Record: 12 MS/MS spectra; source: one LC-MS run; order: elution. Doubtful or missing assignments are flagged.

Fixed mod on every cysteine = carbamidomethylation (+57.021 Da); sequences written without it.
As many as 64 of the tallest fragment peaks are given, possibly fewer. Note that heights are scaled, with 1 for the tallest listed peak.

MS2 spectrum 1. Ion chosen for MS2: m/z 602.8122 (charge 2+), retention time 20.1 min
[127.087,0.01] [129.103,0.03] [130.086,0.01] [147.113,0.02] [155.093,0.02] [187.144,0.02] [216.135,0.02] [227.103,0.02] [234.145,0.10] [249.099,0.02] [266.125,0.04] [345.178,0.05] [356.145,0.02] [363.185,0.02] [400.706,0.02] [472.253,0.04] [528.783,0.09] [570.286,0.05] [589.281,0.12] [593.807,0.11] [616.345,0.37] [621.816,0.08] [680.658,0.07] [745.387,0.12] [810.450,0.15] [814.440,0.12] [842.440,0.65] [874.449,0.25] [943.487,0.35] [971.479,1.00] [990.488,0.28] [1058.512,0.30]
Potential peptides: {"RTLSGTPEESK": 0.85}
Modifications: none | Molecular formula: C49H85N15O20 | Calculated monoisotopic mass: 1203.6095 Da | Protein: Isoform 4 of Collagen alpha-3(VI) chain (COL6A3, P12111-4)
What each peak is:
147.11,y1
234.15,y2
363.19,y3
589.28,y5
616.35,b6
842.44,b8
971.48,b9
1058.51,b10
129.10,y1-H2O
130.09,y1-NH3
216.14,y2-H2O
345.18,y3-H2O
814.44,a8
943.49,a9
593.81,precursor-H2O²⁺
227.10,int(PE)
356.15,int(PEE)

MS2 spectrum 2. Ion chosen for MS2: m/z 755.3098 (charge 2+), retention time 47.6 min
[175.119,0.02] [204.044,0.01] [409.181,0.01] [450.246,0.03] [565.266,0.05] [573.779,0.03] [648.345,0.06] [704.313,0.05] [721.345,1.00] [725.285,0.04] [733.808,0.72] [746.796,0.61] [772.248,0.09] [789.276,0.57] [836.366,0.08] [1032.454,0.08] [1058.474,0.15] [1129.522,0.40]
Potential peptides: {"(carb)-CCPGRDPACFAR": 0.40}
What each peak is:
175.12,y1
721.35,y6
836.37,y7
573.78,y10²⁺
204.04,b1
789.28,b6
704.31,y6-NH3
1129.52,y10-NH3
565.27,y10-NH3²⁺
772.25,b6-NH3
746.80,precursor-NH3²⁺

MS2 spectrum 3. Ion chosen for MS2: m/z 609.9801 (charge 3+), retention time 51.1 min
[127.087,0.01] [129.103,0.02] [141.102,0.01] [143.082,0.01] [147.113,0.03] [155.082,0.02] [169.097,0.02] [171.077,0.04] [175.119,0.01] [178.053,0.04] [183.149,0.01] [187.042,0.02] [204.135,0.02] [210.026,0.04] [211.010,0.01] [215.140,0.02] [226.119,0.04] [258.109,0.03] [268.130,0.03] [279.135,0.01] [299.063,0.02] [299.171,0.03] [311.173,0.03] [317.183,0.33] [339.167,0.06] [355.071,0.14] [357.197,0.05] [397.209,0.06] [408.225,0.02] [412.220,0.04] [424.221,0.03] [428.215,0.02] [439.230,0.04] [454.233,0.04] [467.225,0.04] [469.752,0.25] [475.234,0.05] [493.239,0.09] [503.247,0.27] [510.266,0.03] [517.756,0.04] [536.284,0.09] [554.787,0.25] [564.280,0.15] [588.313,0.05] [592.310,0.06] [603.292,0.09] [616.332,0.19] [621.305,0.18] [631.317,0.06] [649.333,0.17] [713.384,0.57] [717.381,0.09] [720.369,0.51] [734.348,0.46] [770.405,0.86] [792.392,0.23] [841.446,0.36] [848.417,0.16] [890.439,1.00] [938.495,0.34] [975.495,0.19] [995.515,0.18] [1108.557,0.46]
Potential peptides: {"VGPP(ox)GPAGAP(ox)GPAGPLGEP(ox)GK": 0.60}
What each peak is:
147.11,y1
204.14,y2
317.18,y3
503.25,y5
616.33,y6
713.38,y7
357.20,y7²⁺
770.41,y8
841.45,y9
938.50,y10
469.75,y10²⁺
995.52,y11
1108.56,y12
554.79,y12²⁺
424.22,b5
592.31,b7
649.33,b8
720.37,b9
890.44,b11
299.17,y3-H2O
428.22,y4-H2O
412.22,y9-H2O²⁺
631.32,b8-H2O
129.10,a2
127.09,int(GP-CO)
141.10,int(PA-CO)
143.08,int(P(ox)G-CO)
155.08,int(GP)
169.10,int(PA)
171.08,int(P(ox)G)
226.12,int(GPA)
268.13,int(GPP(ox))
339.17,int(P(ox)GPA)
397.21,int(PLGE)
467.23,int(P(ox)GPAGA)
493.24,int(PP(ox)GPAG)

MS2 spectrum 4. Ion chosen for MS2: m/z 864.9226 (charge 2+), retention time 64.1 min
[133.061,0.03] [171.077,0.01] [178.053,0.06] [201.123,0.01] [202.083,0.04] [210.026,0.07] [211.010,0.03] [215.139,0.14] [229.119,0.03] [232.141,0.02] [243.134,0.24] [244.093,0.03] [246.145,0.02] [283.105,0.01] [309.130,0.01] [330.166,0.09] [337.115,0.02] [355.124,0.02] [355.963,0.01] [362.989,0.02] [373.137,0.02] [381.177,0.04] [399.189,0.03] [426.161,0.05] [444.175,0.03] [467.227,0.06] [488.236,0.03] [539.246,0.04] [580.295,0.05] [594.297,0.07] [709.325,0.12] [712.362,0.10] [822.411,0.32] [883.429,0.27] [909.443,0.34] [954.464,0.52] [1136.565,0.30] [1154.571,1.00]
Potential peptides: {"IESSSASLANGHTLDLN": 0.99}
Modifications: none | Molecular formula: C71H117N21O29 | Calculated monoisotopic mass: 1727.8326 Da | Protein: Basement membrane-specific heparan sulfate proteoglycan core protein (HSPG2, P98160)
What each peak is:
133.06,y1
246.15,y2
712.36,y6
883.43,y8
954.46,y9
1154.57,y11
243.13,b2
330.17,b3
229.12,y2-NH3
1136.57,y11-H2O
399.19,b4-H2O
215.14,a2
201.12,int(SL)
309.13,int(NGH)
467.23,int(HTLD)

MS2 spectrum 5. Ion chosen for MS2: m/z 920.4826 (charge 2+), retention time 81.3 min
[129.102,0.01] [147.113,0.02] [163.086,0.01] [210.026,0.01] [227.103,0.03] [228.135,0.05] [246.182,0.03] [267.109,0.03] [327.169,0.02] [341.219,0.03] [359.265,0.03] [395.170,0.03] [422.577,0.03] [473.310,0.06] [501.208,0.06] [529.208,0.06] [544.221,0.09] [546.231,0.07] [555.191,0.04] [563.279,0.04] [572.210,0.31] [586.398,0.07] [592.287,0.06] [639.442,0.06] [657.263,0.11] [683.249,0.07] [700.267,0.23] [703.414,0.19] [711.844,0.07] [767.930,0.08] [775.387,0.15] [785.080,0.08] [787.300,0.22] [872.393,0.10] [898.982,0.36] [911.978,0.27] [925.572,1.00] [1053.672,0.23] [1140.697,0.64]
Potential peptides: {"(carb)-FDEHQSKPEILNLVK": 0.90}
Modifications: carbamylation on the N-terminus | Molecular formula: C82H130N22O26 | Calculated monoisotopic mass: 1838.9527 Da | Protein: Collagen alpha-3(VI) chain (COL6A3, P12111)
What each peak is:
147.11,y1
246.18,y2
359.27,y3
473.31,y4
586.40,y5
925.57,y8
1053.67,y9
1140.70,y10
703.41,y12²⁺
767.93,y13²⁺
572.21,b4
700.27,b5
787.30,b6
129.10,y1-H2O
683.25,b5-NH3
163.09,a1
911.98,precursor-NH3²⁺
227.10,int(PE)
228.14,int(LN)
267.11,int(EH)
341.22,int(ILN)
395.17,int(EHQ)

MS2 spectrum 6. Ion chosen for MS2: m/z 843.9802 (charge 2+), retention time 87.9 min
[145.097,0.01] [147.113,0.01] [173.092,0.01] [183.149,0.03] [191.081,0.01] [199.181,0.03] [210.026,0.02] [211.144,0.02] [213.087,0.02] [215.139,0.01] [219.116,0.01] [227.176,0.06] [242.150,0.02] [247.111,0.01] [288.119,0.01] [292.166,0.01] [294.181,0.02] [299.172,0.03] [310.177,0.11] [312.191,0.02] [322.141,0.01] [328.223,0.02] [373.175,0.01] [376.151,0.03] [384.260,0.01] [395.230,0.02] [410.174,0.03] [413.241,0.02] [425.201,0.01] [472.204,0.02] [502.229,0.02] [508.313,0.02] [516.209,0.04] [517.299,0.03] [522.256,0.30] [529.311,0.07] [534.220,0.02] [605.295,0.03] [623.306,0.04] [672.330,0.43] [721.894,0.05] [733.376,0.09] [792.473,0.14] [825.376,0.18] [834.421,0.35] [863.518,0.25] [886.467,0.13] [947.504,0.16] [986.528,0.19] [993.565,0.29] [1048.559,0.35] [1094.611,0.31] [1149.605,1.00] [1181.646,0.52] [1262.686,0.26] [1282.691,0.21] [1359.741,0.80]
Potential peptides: {"LLTPITTLTSEQIQ(deam)K": 0.50, "LLTPITTLTSEQ(deam)IQK": 0.45}
Protein: Collagen alpha-3(VI) chain (COL6A3, P12111)
What each peak is (best match):
147.11,y1
517.30,y4
733.38,y6
834.42,y7
947.50,y8
1048.56,y9
1149.61,y10
1262.69,y11
1359.74,y12
227.18,b2
328.22,b3
721.89,y13-H2O²⁺
199.18,a2
183.15,int(PI-CO)
211.14,int(PI)
215.14,int(LT)
242.15,int(QI)
294.18,int(LTP-H2O)
312.19,int(LTP)
413.24,int(TPIT)

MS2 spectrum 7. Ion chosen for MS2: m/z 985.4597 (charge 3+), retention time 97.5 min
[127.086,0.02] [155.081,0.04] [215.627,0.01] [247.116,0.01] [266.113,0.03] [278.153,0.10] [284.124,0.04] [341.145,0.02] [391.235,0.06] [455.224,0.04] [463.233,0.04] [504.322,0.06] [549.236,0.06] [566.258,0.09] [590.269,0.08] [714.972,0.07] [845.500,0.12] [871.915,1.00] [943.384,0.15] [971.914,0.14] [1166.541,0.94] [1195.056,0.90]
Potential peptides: {"GPEGPQGPP(ox)GHQGPP(ox)GPDECEILDIIMK": 0.30}
What each peak is:
278.15,y2
391.24,y3
504.32,y4
845.50,y7
871.92,y15²⁺
1166.54,y21²⁺
1195.06,y22²⁺
155.08,b2
284.12,b3
341.15,b4
566.26,b6
266.11,b3-H2O
549.24,b6-NH3
127.09,a2
590.27,int(PP(ox)GHQG)

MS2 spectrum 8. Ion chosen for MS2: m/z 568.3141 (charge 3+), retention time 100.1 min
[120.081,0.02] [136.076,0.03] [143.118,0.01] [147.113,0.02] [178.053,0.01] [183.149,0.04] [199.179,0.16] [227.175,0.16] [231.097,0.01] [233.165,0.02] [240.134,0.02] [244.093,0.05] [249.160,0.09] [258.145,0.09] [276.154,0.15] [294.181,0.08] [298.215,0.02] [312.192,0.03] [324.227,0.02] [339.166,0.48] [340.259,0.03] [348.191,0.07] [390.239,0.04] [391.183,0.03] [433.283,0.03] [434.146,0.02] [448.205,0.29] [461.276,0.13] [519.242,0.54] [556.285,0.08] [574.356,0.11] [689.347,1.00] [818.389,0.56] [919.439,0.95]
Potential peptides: {"LILYAPLTEGLAGDEK": 0.99}
Modifications: none | Molecular formula: C78H127N17O25 | Calculated monoisotopic mass: 1701.9189 Da | Protein: Collagen alpha-1(XIV) chain (COL14A1, Q05707)
What each peak is:
147.11,y1
276.15,y2
391.18,y3
448.21,y4
519.24,y5
689.35,y7
818.39,y8
919.44,y9
227.18,b2
340.26,b3
574.36,b5
258.15,y2-H2O
556.29,y11-H2O²⁺
199.18,a2
231.10,int(TE)
244.09,int(AGD)
294.18,int(PLT-H2O)
312.19,int(PLT)
348.19,int(LYA)
390.24,int(ILY)
461.28,int(ILYA)
136.08,immonium Y

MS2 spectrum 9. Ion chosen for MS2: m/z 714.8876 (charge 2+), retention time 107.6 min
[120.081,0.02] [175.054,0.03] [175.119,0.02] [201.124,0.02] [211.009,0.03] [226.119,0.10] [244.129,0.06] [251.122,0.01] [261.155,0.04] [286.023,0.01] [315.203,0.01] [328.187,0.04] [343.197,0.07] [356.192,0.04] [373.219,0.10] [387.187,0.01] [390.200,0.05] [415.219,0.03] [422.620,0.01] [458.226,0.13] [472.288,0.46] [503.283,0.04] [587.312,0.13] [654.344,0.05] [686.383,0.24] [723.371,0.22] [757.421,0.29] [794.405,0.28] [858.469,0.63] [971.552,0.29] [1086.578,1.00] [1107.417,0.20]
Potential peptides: {"(carb)-SLVDLTAVDVPTR": 0.90}
Modifications: carbamylation on the N-terminus | Molecular formula: C61H105N17O22 | Calculated monoisotopic mass: 1427.7620 Da | Protein: NADH dehydrogenase [ubiquinone] iron-sulfur protein 3, mitochondrial (NDUFS3, O75489)
What each peak is:
175.12,y1
373.22,y3
472.29,y4
587.31,y5
686.38,y6
757.42,y7
858.47,y8
971.55,y9
1086.58,y10
244.13,b2
343.20,b3
458.23,b4
356.19,y3-NH3
226.12,b2-H2O
654.34,b6-H2O
315.20,a3
328.19,int(LVD)
387.19,int(TAVD)

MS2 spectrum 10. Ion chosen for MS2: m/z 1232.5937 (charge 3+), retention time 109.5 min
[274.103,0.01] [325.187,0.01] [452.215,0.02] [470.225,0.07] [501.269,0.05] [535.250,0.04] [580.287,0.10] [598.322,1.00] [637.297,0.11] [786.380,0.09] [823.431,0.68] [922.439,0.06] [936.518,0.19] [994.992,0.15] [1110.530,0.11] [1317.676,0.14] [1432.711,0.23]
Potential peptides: {"TGDAGPVGPP(ox)GP(ox)P(ox)GPPGPPGPPSAGFDFSFLPQPPQEK": 0.15, "TGDAGPVGPPGP(ox)P(ox)GPP(ox)GPPGPPSAGFDFSFLPQPPQEK": 0.05, "TGDAGPVGPPGP(ox)P(ox)GPPGPP(ox)GPPSAGFDFSFLPQPPQEK": 0.05}
What each peak is (best match):
501.27,y4
598.32,y5
823.43,y7
936.52,y8
1317.68,y11
1432.71,y12
994.99,y18²⁺
274.10,b3
922.44,b11
637.30,b8-H2O
325.19,int(AGPV)
452.22,int(PPQE)
535.25,int(P(ox)P(ox)GPPG)

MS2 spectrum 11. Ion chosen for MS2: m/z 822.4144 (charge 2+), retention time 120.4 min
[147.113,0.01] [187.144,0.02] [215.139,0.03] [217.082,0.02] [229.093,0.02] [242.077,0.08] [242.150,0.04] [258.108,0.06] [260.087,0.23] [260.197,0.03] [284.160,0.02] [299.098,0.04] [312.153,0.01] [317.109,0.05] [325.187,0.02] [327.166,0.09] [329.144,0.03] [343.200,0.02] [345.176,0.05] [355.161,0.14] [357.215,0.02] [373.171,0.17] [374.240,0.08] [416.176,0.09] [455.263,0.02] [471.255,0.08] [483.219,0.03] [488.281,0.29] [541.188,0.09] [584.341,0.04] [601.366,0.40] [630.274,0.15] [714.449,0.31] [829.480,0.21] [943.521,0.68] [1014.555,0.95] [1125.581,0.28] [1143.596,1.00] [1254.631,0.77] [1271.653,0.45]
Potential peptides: {"(carb)-DTLQEANDILNNLK": 0.80}
What each peak is:
147.11,y1
260.20,y2
374.24,y3
488.28,y4
601.37,y5
714.45,y6
829.48,y7
943.52,y8
1014.56,y9
1143.60,y10
1271.65,y11
260.09,b2
373.17,b3
630.27,b5
357.22,y3-NH3
471.26,y4-NH3
584.34,y5-NH3
1125.58,y10-H2O
1254.63,y11-NH3
242.08,b2-H2O
355.16,b3-H2O
483.22,b4-H2O
345.18,a3
187.14,int(TL-CO)
215.14,int(TL)
229.09,int(NN)
242.15,int(LQ)
258.11,int(QE)
325.19,int(TLQ-H2O)
329.14,int(QEA)
343.20,int(TLQ)
455.26,int(ILNN)

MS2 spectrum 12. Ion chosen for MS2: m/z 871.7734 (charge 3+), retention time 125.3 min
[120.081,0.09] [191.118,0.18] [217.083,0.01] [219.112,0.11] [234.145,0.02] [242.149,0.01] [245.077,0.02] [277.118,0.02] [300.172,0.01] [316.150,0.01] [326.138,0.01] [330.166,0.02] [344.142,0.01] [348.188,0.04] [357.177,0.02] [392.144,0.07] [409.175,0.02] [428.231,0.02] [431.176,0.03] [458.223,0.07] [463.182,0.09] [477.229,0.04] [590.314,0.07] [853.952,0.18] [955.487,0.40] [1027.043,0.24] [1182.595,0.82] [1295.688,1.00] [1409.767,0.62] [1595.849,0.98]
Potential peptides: {"AFENVTDLQWLILDHN(deam)LLENSK": 0.35, "AFEN(deam)VTDLQWLILDHNLLENSK": 0.20, "AFENVTDLQ(deam)WLILDHNLLENSK": 0.20}
What each peak is (best match):
234.15,y2
348.19,y3
477.23,y4
590.31,y5
955.49,y8
1409.77,y12
1595.85,y13
1027.04,y17²⁺
219.11,b2
853.95,y14-NH3²⁺
191.12,a2
217.08,int(TD)
242.15,int(LQ)
277.12,int(FE)
300.17,int(WL)
316.15,int(VTD)
330.17,int(TDL)
357.18,int(DLQ)
428.23,int(LQW)
458.22,int(TDLQ)
120.08,immonium F

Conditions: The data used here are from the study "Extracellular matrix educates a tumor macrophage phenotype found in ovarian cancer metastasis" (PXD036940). Species sampled: Homo sapiens. Conditions of this sample: clinical group: ovarian cancer metastasis; extract: ECM enrichment, urea solubilization, trypsin digest. The protease used was trypsin. Which instrument? Q Exactive.